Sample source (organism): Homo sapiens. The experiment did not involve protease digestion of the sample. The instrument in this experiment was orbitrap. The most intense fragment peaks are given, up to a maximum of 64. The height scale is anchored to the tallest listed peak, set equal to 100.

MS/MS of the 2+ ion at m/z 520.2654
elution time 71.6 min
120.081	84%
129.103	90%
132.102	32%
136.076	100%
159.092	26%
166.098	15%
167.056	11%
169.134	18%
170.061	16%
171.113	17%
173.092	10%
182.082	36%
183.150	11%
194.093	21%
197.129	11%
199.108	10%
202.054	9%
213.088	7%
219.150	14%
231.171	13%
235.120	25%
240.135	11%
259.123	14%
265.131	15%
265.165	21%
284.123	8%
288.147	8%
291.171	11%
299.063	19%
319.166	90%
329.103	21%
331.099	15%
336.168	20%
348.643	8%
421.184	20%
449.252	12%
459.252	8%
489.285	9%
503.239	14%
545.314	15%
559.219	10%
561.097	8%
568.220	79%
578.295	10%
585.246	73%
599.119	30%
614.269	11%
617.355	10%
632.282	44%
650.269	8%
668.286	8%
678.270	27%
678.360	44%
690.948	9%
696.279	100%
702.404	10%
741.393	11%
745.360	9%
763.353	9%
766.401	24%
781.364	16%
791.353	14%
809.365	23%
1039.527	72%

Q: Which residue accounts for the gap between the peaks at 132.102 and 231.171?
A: A residue mass of 99.068, that of valine (V), matches the observed gap of 99.069.

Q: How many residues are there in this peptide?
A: The peptide has 9 residues.

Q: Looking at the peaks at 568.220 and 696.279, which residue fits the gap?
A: With a residue mass of 128.059, glutamine (Q) matches the gap of 128.059.

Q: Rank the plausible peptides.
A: HPADM[Oxidation]QLVL (0.99)

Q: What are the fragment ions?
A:
y(1): 132.102
y(2): 231.171
b(2): 235.120
PAD internal: 284.123
b(3)-H2O: 288.147
b(6)++: 348.643
b(4): 421.184
PADM[Oxidation]Q internal: 559.219
b(5): 568.220
b(6)-CH4SO: 632.282
a(6): 668.286
b(6)-H2O: 678.270
b(6): 696.279
b(7)-CH4SO: 745.360
a(7): 781.364
b(7)-H2O: 791.353
b(7): 809.365
prec: 1039.527

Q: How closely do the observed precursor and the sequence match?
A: The m/z should be 520.2657 in theory, so the error is -0.5 ppm.

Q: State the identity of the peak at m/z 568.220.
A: The m/z 568.220 peak is b(5), meaning the first 5 residues (HPADM), charge 1+.

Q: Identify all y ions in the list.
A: y1 and y2.